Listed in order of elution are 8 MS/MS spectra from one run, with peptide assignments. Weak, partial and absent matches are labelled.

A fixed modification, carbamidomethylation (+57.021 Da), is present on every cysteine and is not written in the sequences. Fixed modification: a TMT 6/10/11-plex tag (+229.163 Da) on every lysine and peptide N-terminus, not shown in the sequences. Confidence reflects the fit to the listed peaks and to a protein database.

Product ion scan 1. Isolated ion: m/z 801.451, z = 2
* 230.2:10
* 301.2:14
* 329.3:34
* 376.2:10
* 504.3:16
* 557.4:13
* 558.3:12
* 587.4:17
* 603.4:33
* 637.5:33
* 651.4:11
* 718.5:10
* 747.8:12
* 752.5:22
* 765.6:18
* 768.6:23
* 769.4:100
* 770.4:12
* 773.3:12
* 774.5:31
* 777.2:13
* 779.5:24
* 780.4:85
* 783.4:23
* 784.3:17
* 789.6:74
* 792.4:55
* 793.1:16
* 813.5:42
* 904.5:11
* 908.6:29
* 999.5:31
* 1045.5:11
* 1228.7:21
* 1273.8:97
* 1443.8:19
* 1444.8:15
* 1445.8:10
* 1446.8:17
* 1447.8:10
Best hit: VPSGQN[Deamidated]ADVQK
Confidence: 0.99
Cleavages seen: 7 of 10
Fragment assignments: 376.2 [y1], 504.3 [y2], 603.4 [y3], 718.5 [y4], 789.6 [y5], 904.5 [y6], 1273.8 [y10], 637.5 [y10++], 329.3 [b1], 813.5 [b6], 999.5 [b8], 301.2 [a1], 792.4 [precursor-H2O++]

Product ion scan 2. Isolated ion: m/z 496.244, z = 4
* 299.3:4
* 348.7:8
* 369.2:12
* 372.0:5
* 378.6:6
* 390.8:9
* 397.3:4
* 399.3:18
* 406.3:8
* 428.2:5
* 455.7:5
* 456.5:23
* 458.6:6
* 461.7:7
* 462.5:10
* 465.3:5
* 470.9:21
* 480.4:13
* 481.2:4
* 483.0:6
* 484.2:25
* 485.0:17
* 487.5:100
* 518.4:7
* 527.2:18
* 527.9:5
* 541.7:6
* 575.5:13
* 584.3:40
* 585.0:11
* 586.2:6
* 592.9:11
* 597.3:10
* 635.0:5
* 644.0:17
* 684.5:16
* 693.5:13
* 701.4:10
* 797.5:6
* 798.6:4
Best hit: LHTDDELNW[Dioxidation]LDHGR
Confidence: 0.90
Cleavages seen: 10 of 13
Fragment assignments: 369.2 [y3], 484.2 [y4], 597.3 [y5], 299.3 [y5++], 465.3 [y7++], 644.0 [y10++], 701.4 [y11++], 480.4 [b2], 406.3 [b5++], 470.9 [b6++], 527.2 [b7++], 584.3 [b8++], 693.5 [b9++], 575.5 [b8-H2O++], 684.5 [b9-H2O++], 481.2 [b2 13C]

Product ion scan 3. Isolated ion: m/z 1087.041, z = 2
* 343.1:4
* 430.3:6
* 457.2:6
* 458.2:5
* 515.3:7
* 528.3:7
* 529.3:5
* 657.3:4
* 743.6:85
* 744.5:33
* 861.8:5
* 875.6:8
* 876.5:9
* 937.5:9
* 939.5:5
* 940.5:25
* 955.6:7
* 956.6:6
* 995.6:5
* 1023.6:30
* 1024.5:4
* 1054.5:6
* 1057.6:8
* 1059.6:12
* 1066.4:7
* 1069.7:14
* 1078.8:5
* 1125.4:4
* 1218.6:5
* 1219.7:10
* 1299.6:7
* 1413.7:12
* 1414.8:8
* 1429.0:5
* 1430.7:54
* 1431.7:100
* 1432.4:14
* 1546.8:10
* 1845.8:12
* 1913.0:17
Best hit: VWLDPN[Deamidated]ETNEIANANSR
Confidence: 0.75
Alternative assignments: VWLDPNETN[Deamidated]EIANANSR (0.05); anything else (0.20)
Fragment assignments (first sequence): 1218.6 [y11], 1430.7 [y13], 515.3 [b2], 743.6 [b4], 955.6 [b6], 1299.6 [b9], 430.3 [y4-NH3], 1413.7 [y13-NH3], 937.5 [b6-H2O], 744.5 [b4 13C], 1414.8 [y13-NH3 13C]

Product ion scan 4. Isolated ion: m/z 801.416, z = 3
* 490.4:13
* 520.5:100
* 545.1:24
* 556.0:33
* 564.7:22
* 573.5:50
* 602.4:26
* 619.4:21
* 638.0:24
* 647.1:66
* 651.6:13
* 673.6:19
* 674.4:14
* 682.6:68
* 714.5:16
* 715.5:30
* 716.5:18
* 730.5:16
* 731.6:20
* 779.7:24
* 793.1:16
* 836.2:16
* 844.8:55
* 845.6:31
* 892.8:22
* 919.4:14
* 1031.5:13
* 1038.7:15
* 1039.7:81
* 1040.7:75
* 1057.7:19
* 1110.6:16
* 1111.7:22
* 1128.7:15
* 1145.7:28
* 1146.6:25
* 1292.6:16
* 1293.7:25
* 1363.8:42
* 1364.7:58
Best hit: none found

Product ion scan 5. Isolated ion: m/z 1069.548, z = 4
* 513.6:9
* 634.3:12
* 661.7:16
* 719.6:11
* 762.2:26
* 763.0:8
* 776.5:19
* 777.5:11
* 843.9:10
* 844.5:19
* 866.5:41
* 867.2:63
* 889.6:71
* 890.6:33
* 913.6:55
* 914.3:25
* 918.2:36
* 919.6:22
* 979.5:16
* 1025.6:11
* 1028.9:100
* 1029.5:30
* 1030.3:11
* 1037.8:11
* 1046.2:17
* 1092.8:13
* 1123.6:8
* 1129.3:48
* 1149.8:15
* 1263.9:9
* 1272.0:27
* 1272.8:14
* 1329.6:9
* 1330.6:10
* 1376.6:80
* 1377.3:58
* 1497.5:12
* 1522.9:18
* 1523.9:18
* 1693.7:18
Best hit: AYAALGLPYMNQPQTQLQPQVPGQQPAQPQTHQQMR at M+2
Confidence: 0.75
Alternative assignments: anything else (0.25)
Fragment assignments: 1025.6 [y8], 513.6 [y8++], 661.7 [y11++], 866.5 [y15++], 1028.9 [y18++], 1092.8 [y19++], 1263.9 [y22++], 1376.6 [y24++], 918.2 [y24+++], 1497.5 [y26++], 1129.3 [y29+++], 719.6 [b5], 776.5 [b6], 889.6 [b7], 1149.8 [b9], 1522.9 [b12], 762.2 [b12++], 1272.0 [b21++], 777.5 [b6 13C], 890.6 [b7 13C], 1523.9 [b12 13C]

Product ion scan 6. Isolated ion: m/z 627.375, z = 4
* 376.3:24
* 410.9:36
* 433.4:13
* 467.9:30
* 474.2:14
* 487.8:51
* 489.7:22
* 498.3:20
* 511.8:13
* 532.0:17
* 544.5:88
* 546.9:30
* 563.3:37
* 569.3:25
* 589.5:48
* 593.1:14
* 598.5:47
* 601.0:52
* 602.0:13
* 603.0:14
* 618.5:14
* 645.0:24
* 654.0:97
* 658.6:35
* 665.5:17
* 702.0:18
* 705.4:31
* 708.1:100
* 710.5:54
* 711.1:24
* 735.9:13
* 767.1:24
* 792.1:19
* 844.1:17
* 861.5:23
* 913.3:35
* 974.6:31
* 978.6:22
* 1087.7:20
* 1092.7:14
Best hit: KISSIQSIVPALEIAN[Deamidated]AHR
Confidence: 0.90
Cleavages seen: 6 of 18
Fragment assignments: 498.3 [y4], 569.3 [y5], 1092.7 [y10], 546.9 [y10++], 658.6 [b8++], 708.1 [b9++], 792.1 [b11++], 913.3 [b13++], 1087.7 [a6]

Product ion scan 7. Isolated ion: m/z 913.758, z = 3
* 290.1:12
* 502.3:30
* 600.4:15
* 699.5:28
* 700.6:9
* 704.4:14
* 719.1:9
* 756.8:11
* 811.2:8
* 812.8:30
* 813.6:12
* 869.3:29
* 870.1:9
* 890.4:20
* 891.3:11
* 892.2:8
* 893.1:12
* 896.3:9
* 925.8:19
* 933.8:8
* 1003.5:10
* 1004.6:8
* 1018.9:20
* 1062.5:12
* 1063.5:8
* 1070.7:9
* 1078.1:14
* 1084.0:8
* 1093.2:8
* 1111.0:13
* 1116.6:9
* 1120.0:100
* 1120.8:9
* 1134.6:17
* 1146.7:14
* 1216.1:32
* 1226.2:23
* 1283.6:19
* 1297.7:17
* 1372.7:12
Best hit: no reliable match

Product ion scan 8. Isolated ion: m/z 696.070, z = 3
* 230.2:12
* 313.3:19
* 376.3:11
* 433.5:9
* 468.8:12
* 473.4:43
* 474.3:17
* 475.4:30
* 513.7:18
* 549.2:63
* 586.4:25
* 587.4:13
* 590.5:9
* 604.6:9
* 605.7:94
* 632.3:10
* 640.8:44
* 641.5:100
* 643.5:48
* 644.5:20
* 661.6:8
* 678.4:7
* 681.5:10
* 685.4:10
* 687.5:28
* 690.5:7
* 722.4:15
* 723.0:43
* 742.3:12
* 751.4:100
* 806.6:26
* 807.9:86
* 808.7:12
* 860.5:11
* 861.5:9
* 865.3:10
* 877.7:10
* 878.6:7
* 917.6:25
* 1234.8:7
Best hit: none found

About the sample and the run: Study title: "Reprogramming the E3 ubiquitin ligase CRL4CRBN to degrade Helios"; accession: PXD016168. Biological source: Homo sapiens. The study develops small-molecule molecular glues that reprogram the CRL4-CRBN E3 ligase to degrade the Treg transcription factor Helios. Global proteomics in Jurkat cells treated with DMSO (triplicate) or 1 µM of compound ALV1 or ALV2 for 4 hours assesses degradation selectivity, with all conditions multiplexed in one TMT 11-plex pool analysed as 24 fractions. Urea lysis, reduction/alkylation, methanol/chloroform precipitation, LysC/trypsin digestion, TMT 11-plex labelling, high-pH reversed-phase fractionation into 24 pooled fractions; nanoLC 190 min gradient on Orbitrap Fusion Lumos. The sample: run type: fraction series; strain: Jurkat; material: cells; health: T-cell acute lymphoblastic leukemia cell line; time: 4 hours; tmt channels: vehicle (DMSO) x3, ALV1 1 µM, ALV2 1 µM; fraction: 17. Proteolytic enzyme: trypsin. Instrument and fragmentation method: Orbitrap Fusion Lumos, CID. Low-resolution MS/MS; allow 0.5 m/z on fragment masses.